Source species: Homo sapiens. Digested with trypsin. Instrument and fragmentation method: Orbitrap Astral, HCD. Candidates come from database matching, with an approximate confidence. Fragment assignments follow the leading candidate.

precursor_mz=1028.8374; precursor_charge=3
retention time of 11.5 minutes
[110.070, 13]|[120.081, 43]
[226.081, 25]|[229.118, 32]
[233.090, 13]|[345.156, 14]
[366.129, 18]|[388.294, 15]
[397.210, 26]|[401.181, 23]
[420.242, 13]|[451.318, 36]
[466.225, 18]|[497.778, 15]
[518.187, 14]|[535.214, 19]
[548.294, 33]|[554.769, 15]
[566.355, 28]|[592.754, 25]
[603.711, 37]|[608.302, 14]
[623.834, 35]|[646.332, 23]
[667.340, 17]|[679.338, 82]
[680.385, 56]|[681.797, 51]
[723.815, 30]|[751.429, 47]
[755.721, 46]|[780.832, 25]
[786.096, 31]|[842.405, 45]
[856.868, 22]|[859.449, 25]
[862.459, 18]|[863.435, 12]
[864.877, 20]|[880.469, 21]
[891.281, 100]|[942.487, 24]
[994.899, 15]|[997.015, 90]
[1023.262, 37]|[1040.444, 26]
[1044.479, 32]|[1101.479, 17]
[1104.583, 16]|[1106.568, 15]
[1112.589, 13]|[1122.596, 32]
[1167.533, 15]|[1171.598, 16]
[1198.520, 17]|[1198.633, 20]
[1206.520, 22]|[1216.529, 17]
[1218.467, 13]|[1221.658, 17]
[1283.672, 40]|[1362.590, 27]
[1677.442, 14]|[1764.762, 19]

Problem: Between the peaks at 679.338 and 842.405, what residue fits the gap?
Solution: The two peaks differ by 163.067; this matches tyrosine (Y), residue mass 163.063.

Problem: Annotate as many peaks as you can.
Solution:
m/z 451.32: y1
m/z 566.36: y2
m/z 680.39: y3
m/z 751.43: y4
m/z 880.47: y5
m/z 1122.60: y7
m/z 1221.66: y8
m/z 420.24: b1
m/z 548.29: b2
m/z 679.34: b3
m/z 842.41: b4
m/z 1044.48: b6
m/z 1101.48: b7
m/z 1362.59: b9
m/z 1764.76: b13
m/z 862.46: y5-18
m/z 863.44: y5-17
m/z 1104.58: y7-18
m/z 1198.52: b8-17
m/z 366.13: int YSD
m/z 120.08: F immonium

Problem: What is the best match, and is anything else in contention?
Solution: (+304.21)-DQMYSDGNFTDVSVVEIEANDK(+304.21)
Estimated probability: 0.99

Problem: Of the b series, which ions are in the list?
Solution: b1, b2, b3, b4, b6, b7, b9 and b13.

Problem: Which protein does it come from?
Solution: Interleukin-6 receptor subunit beta (IL6ST, P40189), residues 680 to 701.

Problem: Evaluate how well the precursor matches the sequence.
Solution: From the calculated m/z, 1028.8370, an error of +0.4 ppm follows.